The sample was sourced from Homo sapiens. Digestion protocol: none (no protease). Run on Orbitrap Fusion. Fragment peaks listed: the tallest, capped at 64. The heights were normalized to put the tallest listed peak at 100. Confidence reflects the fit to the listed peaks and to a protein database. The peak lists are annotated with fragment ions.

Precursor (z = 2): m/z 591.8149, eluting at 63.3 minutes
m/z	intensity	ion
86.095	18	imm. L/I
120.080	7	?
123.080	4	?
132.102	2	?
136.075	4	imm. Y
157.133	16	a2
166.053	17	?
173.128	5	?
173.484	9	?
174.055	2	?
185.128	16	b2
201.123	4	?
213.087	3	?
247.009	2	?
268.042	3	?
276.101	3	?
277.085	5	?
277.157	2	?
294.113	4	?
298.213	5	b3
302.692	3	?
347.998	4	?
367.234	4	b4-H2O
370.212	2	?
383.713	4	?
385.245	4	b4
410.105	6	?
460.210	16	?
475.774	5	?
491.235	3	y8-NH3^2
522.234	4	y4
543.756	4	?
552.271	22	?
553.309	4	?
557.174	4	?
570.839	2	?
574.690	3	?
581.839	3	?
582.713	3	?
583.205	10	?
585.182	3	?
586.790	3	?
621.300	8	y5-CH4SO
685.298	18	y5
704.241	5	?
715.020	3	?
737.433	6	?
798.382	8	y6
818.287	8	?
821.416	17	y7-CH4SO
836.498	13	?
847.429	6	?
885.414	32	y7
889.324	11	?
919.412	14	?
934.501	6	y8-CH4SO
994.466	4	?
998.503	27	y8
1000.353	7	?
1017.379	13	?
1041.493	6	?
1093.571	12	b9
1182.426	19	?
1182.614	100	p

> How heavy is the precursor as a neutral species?
A neutral mass of 1181.615 Da follows from (m/z − 1.00728) × 2.

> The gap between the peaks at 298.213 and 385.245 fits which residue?
Between the peaks lies a gap of 87.032, matching serine (S), for which the residue mass is 87.032.

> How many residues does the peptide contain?
Peptide length = 10 residues.

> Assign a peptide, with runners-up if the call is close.
1. ALLSIYM[+15.9949]ERA, 99%